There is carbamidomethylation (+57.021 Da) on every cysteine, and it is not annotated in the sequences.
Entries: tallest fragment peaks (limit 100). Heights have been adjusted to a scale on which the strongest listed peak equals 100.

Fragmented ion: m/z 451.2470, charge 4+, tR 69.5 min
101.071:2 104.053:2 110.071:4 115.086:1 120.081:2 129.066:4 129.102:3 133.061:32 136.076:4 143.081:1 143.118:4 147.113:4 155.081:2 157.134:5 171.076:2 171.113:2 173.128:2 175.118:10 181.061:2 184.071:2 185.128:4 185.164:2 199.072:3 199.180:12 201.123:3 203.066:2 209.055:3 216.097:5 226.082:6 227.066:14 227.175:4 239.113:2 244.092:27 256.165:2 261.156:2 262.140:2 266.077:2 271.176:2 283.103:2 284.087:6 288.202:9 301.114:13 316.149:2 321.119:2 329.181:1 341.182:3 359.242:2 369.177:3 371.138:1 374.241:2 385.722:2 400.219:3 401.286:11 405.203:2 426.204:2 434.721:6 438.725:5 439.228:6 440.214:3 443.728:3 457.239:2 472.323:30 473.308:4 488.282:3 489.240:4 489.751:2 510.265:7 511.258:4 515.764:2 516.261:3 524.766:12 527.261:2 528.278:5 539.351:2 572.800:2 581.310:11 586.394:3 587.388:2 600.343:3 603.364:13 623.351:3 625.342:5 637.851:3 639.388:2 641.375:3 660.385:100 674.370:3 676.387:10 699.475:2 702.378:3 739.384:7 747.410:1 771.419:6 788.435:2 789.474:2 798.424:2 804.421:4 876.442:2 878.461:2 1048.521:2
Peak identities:
a1 101.071
immonium H 110.071
y1 175.118
b2-NH3 199.072
b2 216.097
internal-LAA 256.165
internal-SGLA 329.181
y3 359.242
b4-NH3 369.177
y7 2+ 438.725
b5-H2O 439.228
b5-NH3 440.214
b5 457.239
y4 488.282
b6-H2O 510.265
y9-H2O 2+ 515.764
y9 2+ 524.766
b6 528.278
y10-NH3 2+ 572.800
y10 2+ 581.310
b7-H2O 623.351
y5 625.342
y11 2+ 637.851
y6 739.384
y7 876.442
y9 1048.521
Best match: QSGLAALIATHNHELAR
Certainty: confident
Modifications: none | Formula: C77H128N26O24 | Monoisotopic mass: 1800.9595 Da | Bond coverage: 11 of 16 | Neutral mass: 1800.959 Da
Probably mixed in: DQGMAILR (2+), giving b2 244.092, y2 288.202, b3 301.114, y3 401.286, y4 472.323, y5 603.364, y6 660.385

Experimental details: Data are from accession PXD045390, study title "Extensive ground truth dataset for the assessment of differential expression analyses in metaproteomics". The sample was digested using trypsin. Recorded with HCD fragmentation (instrument: Orbitrap Exploris 480).